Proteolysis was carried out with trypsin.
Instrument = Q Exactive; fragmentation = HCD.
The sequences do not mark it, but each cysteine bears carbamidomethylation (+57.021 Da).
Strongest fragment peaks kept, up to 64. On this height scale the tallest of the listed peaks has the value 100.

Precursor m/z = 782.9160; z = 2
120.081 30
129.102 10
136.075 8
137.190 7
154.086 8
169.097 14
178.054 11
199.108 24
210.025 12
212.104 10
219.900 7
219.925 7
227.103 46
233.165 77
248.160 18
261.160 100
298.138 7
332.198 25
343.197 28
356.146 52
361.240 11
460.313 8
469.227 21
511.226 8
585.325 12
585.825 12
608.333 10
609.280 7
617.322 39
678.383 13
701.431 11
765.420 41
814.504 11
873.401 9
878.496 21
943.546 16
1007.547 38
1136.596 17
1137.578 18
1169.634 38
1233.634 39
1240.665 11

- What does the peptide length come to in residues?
  Number of residues: 14.

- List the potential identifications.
  IFAPEEISAM[Oxidation]VLTK
Est. probability: 0.99
Not ruled out: none close

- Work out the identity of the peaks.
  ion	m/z
y2	248.160
y3	361.240
y4	460.313
y6	678.383
y7	765.420
y8	878.496
y9	1007.547
y10	1136.596
y11	1233.634
y11++	617.322
b2	261.160
b3	332.198
y1-H2O	129.102
y8-CH4SO	814.504
y9-CH4SO	943.546
y11-CH4SO	1169.634
y11-CH4SO++	585.325
a2	233.165
int AP	169.097
int PE-CO	199.108
int PE	227.103
int APE	298.138
int PEE	356.146
int PEEI	469.227
imm. F	120.081
y11-CH4SO++ isotope	585.825

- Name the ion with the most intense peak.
  m/z 261.160 is b2: the first 2 residues (IF), charge 1+.